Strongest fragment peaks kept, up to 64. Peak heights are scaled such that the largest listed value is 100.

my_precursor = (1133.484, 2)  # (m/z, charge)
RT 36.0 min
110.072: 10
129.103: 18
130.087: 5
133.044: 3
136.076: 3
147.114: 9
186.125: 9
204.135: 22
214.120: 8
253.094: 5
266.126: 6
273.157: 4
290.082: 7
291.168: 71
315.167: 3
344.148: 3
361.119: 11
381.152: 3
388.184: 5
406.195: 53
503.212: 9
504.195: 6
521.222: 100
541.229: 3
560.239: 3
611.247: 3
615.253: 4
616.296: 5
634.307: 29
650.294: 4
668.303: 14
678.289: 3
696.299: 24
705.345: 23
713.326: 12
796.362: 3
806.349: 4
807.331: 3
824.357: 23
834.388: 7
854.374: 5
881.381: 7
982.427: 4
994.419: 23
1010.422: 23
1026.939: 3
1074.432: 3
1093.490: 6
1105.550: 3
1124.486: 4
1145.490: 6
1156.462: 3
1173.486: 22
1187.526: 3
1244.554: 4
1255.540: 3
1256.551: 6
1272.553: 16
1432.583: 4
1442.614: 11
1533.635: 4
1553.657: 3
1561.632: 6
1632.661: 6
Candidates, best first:
1. VNTEDHQGEYVC[Carbamidomethyl]EALN[Deamidated]DSGK [0.99]
Modified residues: carbamidomethylation on C12 and deamidation on N16
Chemical formula: C92H140N26O39S
From protein: Titin (TTN, Q8WZ42)
Precursor neutral mass: 2264.953 Da
Residues whose order the peaks leave open: V1-N2, E4-D5
Peak labels:
ion	m/z
y(5)	521.222
y(3)	291.168
y(4)	406.195
y(6)	634.307
b(6)	696.299
b(9)	1010.422
b(7)	824.357
y(7)	705.345
y(9)	994.419
b(10)	1173.486
y(2)	204.135
y(1)-H2O	129.103
b(11)	1272.553
a(6)	668.303
C[Carbamidomethyl]EA internal	361.119
y(13)	1442.614
Imm-H	110.072
y(5)-H2O	503.212
y(1)	147.114
a(2)	186.125
b(2)	214.120
b(8)	881.381
C[Carbamidomethyl]E internal	290.082
y(8)	834.388
a(10)	1145.490
y(5)-NH3	504.195
y(10)	1093.490
b(14)	1632.661
b(13)	1561.632
y(11)	1256.551
HQ internal	266.126
y(6)-H2O	616.296
y(1)-NH3	130.087
y(15)²⁺	854.374
DH internal	253.094
y(4)-H2O	388.184
a(9)	982.427
b(7)-H2O	806.349
a(11)	1244.554
b(12)	1432.583
a(13)	1533.635
y(3)-H2O	273.157
prec-H2O²⁺	1124.486
y(14)-NH3	1553.657
a(7)	796.362
b(3)	315.167
y(18)²⁺	1026.939
b(5)-H2O	541.229
LN[Deamidated]D internal	344.148
DHQ internal	381.152
b(6)-H2O	678.289
Imm-Y	136.076
b(10)-NH3	1156.462
b(7)-NH3	807.331
Imm-C(cam)	133.044

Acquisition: The sample was taken from Homo sapiens. Experimental condition: clinical group: histologically normal; time: adult; material: heart; extract: basic reversed-phase peptide fractionation; method: basic reversed-phase fractionation, LTQ Orbitrap Velos; fraction: 15. Digestion enzyme: trypsin. Peptides were fragmented with HCD.